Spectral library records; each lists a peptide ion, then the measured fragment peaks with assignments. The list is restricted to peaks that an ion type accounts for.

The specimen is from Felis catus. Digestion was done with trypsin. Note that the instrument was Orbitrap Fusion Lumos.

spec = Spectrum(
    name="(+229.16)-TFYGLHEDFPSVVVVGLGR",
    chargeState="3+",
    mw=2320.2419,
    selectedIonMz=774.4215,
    msms=[(110.071,49,"Imm-H"),(120.080,4,"Imm-F"),(157.097,2,"internal-VG"),(158.091,1,"y1-NH3"),(167.081,2,"internal-PS-H2O"),(175.118,5,"y1"),(185.091,5,"internal-PS"),(199.144,2,"internal-VV"),(215.113,2,"y2-NH3"),(230.169,13,"cleaved tag"),(239.112,2,"internal-HE-CO"),(245.076,2,"internal-ED"),(249.098,3,"internal-HE-H2O"),(256.164,2,"internal-VVG"),(266.150,4,"internal-PSV-H2O"),(267.108,3,"internal-HE"),(284.159,4,"internal-PSV"),(298.211,2,"internal-VVV"),(331.217,4,"b1"),(355.231,2,"internal-VVVG"),(364.124,6,"internal-HED-H2O"),(382.135,12,"internal-HED"),(383.228,6,"internal-PSVV"),(402.245,8,"y4"),(465.755,4,"b6-H2O++"),(474.760,26,"b6++"),(478.285,10,"b2"),(482.296,4,"internal-PSVVV"),(484.287,3,"y5-NH3"),(491.805,2,"y10++"),(501.314,10,"y5"),(529.203,2,"internal-HEDF"),(539.281,20,"b7++"),(587.789,10,"b8-H2O++"),(596.794,99,"b8++"),(600.382,12,"y6"),(613.353,2,"a3"),(641.348,10,"b3"),(670.329,11,"b9++"),(698.369,52,"b4"),(699.449,22,"y7"),(718.855,4,"b10++"),(753.365,5,"b11-H2O++"),(762.368,3,"b11++"),(768.419,2,"precursor-H2O+++"),(783.458,28,"a5"),(798.516,10,"y8"),(802.895,2,"b12-H2O++"),(811.452,75,"b5"),(811.902,2,"b12++"),(885.548,21,"y9"),(948.512,5,"b6"),(964.591,4,"y10-H2O"),(982.601,100,"y10"),(1129.669,22,"y11"),(1192.581,7,"b8"),(1244.696,21,"y12"),(1339.648,3,"b9"),(1355.723,3,"y13-H2O"),(1373.738,11,"y13")]
)
Confidence: very high

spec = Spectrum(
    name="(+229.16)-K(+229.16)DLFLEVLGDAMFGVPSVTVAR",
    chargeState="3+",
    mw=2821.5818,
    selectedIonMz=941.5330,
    msms=[(120.080,2,"Imm-F"),(175.118,5,"y1"),(185.091,1,"internal-PS"),(229.129,1,"y2-NH3"),(230.169,2,"cleaved tag"),(244.092,1,"internal-GDA"),(246.155,1,"y2"),(266.149,2,"internal-VPS-H2O"),(284.160,1,"internal-VPS"),(286.139,2,"internal-LGD"),(336.137,2,"internal-MFG"),(345.223,1,"y3"),(351.730,19,"b2++"),(365.216,2,"y7++"),(385.207,3,"internal-VLGD"),(408.273,8,"b3++"),(446.272,2,"y4"),(481.807,18,"b4++"),(484.276,1,"internal-PSVTV"),(538.349,20,"b5++"),(545.338,2,"y5"),(587.427,2,"b1"),(602.870,100,"b6++"),(632.371,3,"y6"),(643.398,1,"b7-H2O++"),(652.404,51,"b7++"),(702.454,7,"b2"),(708.946,17,"b8++"),(711.414,1,"y7-H2O"),(712.399,4,"y7-NH3"),(729.424,40,"y7"),(737.456,6,"b9++"),(785.966,2,"b10-H2O++"),(794.970,50,"b10++"),(815.537,2,"b3"),(821.483,1,"b11-H2O++"),(821.984,2,"b11-H2O++ iso1"),(828.492,5,"y8"),(830.488,23,"b11++"),(885.513,26,"y9"),(896.008,4,"b12++"),(934.611,2,"a4"),(962.605,6,"b4"),(969.542,1,"b13++"),(998.053,2,"b14++"),(1032.582,23,"y10"),(1075.689,4,"b5"),(1163.621,13,"y11"),(1176.737,2,"a6"),(1204.731,11,"b6"),(1234.658,11,"y12"),(1303.800,5,"b7"),(1349.684,4,"y13"),(1406.706,15,"y14"),(1416.882,2,"b8"),(1519.791,5,"y15"),(1520.792,5,"y15 iso1"),(1588.934,1,"b10"),(1618.858,2,"y16"),(1619.858,2,"y16 iso1")]
)
Confidence: very high

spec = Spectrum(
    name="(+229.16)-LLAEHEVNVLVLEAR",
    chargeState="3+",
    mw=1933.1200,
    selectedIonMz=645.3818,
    msms=[(102.054,6,"Imm-E"),(110.071,51,"Imm-H"),(158.092,2,"y1-NH3"),(175.118,10,"y1"),(185.164,2,"internal-VL-CO"),(186.123,3,"internal-VN-CO"),(213.159,5,"internal-VL"),(214.117,4,"internal-VN"),(229.128,4,"y2-NH3"),(230.169,16,"cleaved tag"),(243.133,2,"internal-LE"),(246.155,23,"y2"),(249.097,2,"internal-EH-H2O"),(267.107,6,"internal-EH"),(313.186,3,"internal-VNV"),(315.258,3,"a1"),(327.202,5,"internal-NVL"),(343.253,8,"b1"),(375.198,3,"y3"),(388.236,3,"b5-H2O++"),(397.241,78,"b5++"),(426.270,3,"internal-VNVL"),(442.229,2,"internal-EVNV"),(452.756,2,"b6-H2O++"),(456.337,12,"b2"),(461.762,85,"b6++"),(471.255,2,"y4-NH3"),(488.283,9,"y4"),(511.296,18,"b7++"),(527.374,21,"b3"),(559.310,3,"b8-H2O++"),(559.806,4,"b8-NH3++"),(568.317,38,"b8++"),(587.349,23,"y5"),(617.852,18,"b9++"),(628.420,9,"a4"),(639.859,2,"y11++"),(656.416,100,"b4"),(665.388,2,"b10-H2O++"),(665.882,2,"b10-NH3++"),(674.395,4,"b10++"),(700.433,38,"y6"),(765.481,3,"a5"),(793.473,9,"b5"),(799.501,18,"y7"),(896.514,4,"y8-NH3"),(913.543,50,"y8"),(922.515,4,"b6"),(995.586,2,"y9-NH3"),(1012.611,35,"y9"),(1124.630,3,"y10-NH3"),(1141.654,17,"y10")]
)
Confidence: very high

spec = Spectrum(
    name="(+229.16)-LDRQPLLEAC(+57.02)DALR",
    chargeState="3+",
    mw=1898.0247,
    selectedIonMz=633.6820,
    msms=[(102.055,4,"Imm-E"),(158.092,8,"y1-NH3"),(175.118,40,"y1"),(230.169,56,"cleaved tag"),(307.694,15,"b3++"),(343.252,6,"b1"),(359.239,40,"y3"),(363.211,9,"b4-NH3++"),(371.724,9,"b4++"),(420.247,7,"b5++"),(458.280,11,"b2"),(476.792,8,"b6++"),(533.336,12,"b7++"),(597.854,21,"b8++"),(614.383,10,"b3"),(628.008,8,"precursor-NH3+++"),(705.333,14,"y6"),(721.383,9,"y12++"),(725.412,26,"b4-NH3"),(770.901,100,"b11++"),(806.419,17,"b12++"),(834.375,27,"y7"),(862.958,8,"b13++"),(935.544,10,"b6-NH3"),(947.459,14,"y8"),(1157.588,22,"y10")]
)
Confidence: very high

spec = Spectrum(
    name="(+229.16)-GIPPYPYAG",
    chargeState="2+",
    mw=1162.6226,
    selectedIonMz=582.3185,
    msms=[(136.075,20,"Imm-Y"),(147.076,2,"y2"),(230.169,24,"cleaved tag"),(287.191,13,"b1"),(310.138,4,"y3"),(332.159,13,"internal-PYA"),(358.175,7,"internal-PPY"),(372.280,19,"a2"),(400.275,96,"b2"),(407.192,12,"y4"),(497.327,12,"b3"),(729.448,31,"a5"),(757.443,100,"b5")]
)
Confidence: very high